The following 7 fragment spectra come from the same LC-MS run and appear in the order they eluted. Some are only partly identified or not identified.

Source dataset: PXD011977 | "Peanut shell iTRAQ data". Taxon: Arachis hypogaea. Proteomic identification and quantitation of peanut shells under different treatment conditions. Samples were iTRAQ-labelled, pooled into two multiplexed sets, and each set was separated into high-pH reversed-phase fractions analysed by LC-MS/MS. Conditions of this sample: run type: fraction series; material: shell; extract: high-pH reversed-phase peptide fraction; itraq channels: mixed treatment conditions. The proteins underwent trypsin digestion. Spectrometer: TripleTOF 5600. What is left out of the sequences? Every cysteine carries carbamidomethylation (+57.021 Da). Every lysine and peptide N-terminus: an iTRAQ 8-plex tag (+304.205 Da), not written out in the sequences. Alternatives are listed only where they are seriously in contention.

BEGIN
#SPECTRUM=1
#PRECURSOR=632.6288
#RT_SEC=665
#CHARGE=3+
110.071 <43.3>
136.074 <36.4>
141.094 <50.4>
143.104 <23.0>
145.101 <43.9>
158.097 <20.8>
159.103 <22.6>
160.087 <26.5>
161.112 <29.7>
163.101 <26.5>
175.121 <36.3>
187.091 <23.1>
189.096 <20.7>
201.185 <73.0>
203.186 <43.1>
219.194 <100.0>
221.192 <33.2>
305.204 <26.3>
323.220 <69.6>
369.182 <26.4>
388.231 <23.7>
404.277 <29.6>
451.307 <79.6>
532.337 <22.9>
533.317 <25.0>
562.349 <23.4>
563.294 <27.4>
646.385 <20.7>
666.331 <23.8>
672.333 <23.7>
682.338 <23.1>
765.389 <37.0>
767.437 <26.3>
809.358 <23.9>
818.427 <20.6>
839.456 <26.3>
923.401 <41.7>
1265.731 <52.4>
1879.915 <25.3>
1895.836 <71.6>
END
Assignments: 110.071 = immonium H; 175.121 = y1; 563.294 = b2; 666.331 = y5; 765.389 = y6; 809.358 = b4; 818.427 = y7-H2O; 923.401 = b5
Match: EEMDNHAVQSFER
Reliability: 99%
Cleavages seen: 6 of 12 | From protein: Acetoacetyl-coenzyme A thiolase (ACAT, A0A0R4UZT6) | Order not shown by the fragments: E1-E2, M3-D4, H6-A7, Q9-E12

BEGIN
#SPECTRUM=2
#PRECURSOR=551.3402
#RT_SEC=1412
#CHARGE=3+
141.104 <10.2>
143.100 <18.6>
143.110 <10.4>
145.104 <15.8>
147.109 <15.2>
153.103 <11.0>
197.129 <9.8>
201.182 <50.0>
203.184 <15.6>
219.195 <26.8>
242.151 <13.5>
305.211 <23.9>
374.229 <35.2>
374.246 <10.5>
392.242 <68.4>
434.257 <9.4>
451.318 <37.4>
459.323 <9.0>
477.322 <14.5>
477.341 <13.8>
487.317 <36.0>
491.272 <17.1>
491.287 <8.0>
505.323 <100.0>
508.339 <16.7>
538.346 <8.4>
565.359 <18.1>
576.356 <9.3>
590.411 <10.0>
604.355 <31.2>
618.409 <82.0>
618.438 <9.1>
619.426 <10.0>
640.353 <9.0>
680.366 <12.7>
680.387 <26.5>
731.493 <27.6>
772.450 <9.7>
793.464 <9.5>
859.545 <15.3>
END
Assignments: 242.151 = LQ internal; 305.211 = tag ion; 392.242 = b1; 451.318 = y1; 477.341 = a2; 487.317 = b2-H2O; 505.323 = b2; 565.359 = y2; 590.411 = a3; 618.409 = b3; 680.387 = y3; 731.493 = b4; 793.464 = y4; 859.545 = b5
Match: SIILQIDNK
Reliability: 99%
Cleavages seen: 8 of 8 | Order not shown by the fragments: none

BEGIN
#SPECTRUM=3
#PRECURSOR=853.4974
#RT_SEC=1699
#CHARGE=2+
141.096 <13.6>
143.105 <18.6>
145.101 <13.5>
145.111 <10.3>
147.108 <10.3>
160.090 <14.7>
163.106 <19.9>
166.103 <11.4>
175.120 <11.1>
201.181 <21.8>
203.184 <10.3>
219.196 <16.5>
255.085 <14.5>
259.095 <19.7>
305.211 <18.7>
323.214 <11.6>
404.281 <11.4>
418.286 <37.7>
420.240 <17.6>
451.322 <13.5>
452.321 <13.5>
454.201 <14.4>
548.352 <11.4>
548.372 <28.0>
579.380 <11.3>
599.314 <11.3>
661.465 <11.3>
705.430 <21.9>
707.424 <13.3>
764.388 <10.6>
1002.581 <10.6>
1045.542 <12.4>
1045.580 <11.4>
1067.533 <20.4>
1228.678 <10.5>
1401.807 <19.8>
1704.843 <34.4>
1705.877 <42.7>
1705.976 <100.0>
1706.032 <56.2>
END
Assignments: 451.322 = y1; 548.372 = y2; 661.465 = y3; 705.430 = b3; 1045.580 = b7; 1706.032 = parent
Match: IWTPAGDLPK
Reliability: 90%
Cleavages seen: 4 of 9 | From protein: Puromycin-sensitive aminopeptidase (Ahy_A03g012627, A0A445DU18) | Order not shown by the fragments: I1-T3, P4-D7

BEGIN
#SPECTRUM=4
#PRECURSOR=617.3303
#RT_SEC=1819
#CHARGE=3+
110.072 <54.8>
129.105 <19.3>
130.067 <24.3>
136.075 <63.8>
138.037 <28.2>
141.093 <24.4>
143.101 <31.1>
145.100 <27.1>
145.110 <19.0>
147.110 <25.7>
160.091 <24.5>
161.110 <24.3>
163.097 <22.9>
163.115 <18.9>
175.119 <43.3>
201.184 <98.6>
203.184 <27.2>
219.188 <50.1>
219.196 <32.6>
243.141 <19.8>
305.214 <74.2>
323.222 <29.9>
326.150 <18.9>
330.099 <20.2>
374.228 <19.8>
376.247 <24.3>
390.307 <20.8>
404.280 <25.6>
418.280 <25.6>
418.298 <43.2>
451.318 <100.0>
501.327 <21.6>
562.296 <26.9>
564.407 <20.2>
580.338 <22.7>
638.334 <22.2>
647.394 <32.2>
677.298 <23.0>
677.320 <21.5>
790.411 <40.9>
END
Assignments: 175.119 = y1; 305.214 = tag ion; 390.307 = a1; 418.298 = b1; 501.327 = b2-H2O; 562.296 = y5; 647.394 = b3; 677.320 = y6; 790.411 = y7
Match: ITQLNDAIDNVSSR
Reliability: 90%
Cleavages seen: 6 of 13 | Order not shown by the fragments: T2-Q3, L4-A7, N10-S13

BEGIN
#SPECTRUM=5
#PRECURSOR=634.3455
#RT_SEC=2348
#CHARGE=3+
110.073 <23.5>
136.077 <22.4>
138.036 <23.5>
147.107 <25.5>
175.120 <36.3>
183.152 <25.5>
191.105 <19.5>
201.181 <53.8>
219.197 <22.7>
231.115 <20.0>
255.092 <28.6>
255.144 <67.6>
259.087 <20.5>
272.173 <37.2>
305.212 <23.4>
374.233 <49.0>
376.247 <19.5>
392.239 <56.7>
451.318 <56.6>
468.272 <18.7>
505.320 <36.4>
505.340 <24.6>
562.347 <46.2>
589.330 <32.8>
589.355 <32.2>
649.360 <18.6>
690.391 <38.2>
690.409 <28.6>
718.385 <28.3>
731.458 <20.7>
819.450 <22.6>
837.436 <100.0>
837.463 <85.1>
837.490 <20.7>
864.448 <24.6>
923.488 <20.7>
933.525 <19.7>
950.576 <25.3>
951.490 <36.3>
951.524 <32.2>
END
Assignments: 175.120 = y1; 255.144 = y2-NH3; 272.173 = y2; 305.212 = tag ion; 392.239 = b1; 505.320 = b2; 562.347 = b3; 589.355 = y5; 690.391 = y6; 819.450 = y7-H2O; 837.463 = y7; 933.525 = y8-NH3; 951.490 = b7
Match: SLGSSSQIFTGIFPR
Reliability: 99%
Cleavages seen: 9 of 14 | From protein: Alpha-mannosidase (Ahy_A06g029472, A0A445CTG4) | Order not shown by the fragments: S4-Q7, G11-F13

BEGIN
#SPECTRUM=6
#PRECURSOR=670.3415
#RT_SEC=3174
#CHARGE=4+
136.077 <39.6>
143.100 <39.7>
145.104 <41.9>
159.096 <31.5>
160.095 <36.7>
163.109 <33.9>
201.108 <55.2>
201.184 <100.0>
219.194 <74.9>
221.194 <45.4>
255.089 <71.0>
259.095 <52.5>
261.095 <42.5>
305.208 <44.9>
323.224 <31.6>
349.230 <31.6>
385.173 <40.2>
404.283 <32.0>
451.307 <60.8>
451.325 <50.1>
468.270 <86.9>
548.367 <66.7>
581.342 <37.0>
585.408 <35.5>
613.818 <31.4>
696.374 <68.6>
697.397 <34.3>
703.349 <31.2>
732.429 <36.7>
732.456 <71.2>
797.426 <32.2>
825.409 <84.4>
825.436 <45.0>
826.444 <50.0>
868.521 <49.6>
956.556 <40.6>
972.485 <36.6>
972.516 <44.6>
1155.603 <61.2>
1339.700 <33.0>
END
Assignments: 136.077 = immonium Y; 451.325 = y1; 468.270 = b1; 548.367 = y2; 696.374 = b3; 732.456 = y4; 825.436 = b4; 956.556 = y6; 972.485 = b5
Match: YIDEFVDYMEIHSPSPK
Reliability: 99%
Cleavages seen: 8 of 16 | Order not shown by the fragments: I2-D3, V6-I11, H12-S13, P14-S15

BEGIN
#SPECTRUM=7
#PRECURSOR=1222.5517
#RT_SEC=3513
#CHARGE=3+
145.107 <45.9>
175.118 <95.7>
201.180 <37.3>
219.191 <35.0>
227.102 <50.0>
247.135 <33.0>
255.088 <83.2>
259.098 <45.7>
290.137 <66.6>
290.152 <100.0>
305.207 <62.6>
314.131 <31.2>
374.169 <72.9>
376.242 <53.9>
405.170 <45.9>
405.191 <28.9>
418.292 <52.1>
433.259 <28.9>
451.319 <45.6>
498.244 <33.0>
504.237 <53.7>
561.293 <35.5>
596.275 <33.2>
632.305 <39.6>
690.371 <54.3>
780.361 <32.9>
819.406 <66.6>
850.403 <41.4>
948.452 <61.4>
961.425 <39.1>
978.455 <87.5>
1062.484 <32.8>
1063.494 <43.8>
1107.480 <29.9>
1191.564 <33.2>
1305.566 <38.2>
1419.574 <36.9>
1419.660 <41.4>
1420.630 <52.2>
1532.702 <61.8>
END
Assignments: 175.118 = y1; 374.169 = PEF internal; 376.242 = b1; 405.170 = y3; 504.237 = y4; 632.305 = y5; 690.371 = b4; 819.406 = b5; 850.403 = y7; 948.452 = b6; 961.425 = y8-NH3; 978.455 = y8; 1063.494 = b7; 1420.630 = b11
Match: AGQEEEDEGGNIFSGFTPEFLEQAFQVDDR
Reliability: 60%
Also possible: AGQEEENEGGNIFSGFTPEFLEQAFQVDDR as its M+1 isotope - 30%
The fragments do not clearly separate these candidates.